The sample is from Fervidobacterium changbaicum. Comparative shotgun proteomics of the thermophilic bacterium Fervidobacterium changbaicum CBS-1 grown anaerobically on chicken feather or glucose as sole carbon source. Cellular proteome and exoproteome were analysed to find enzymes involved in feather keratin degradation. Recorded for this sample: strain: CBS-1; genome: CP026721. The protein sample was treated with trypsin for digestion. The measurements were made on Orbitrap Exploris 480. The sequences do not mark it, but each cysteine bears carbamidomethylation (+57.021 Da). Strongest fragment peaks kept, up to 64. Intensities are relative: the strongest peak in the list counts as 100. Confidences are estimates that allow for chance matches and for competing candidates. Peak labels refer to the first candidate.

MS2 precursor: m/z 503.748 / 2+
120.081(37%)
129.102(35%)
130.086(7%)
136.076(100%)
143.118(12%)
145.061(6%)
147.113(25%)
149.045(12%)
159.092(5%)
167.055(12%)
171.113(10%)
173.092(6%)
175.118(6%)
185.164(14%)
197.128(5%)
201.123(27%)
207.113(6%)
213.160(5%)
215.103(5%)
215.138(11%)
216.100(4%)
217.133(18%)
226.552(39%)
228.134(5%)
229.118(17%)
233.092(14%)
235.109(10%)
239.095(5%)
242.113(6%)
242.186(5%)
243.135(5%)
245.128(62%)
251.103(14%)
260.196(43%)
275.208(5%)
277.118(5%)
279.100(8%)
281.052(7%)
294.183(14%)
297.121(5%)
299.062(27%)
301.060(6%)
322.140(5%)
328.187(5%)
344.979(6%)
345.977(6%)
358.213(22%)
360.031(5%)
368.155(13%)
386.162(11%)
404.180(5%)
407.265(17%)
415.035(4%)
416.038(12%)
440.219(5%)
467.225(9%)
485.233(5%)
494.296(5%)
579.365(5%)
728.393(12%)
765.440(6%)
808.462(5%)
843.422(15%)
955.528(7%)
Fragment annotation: 120.081 immonium F, 129.102 y1-H2O, 130.086 y1-NH3, 136.076 immonium Y, 147.113 y1, 251.103 a2, 279.100 b2, 294.183 y2, 322.140 int. SFS, 407.265 y3, 494.296 y4, 728.393 y6, 843.422 y7
Peptide matches:
* YDSFSLFK, 0.99
Mods: none; Formula: C49H67N9O14; Calculated monoisotopic mass: 1005.4807 Da; Explained intensity: 35%; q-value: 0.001; Source protein: Uncharacterized protein (CBS1_02750, A0ABX5QQV5); Location: 127-134; Organism: Fervidobacterium changbaicum; Measured neutral mass: 1005.481 Da; Order taken from the database: S3-F4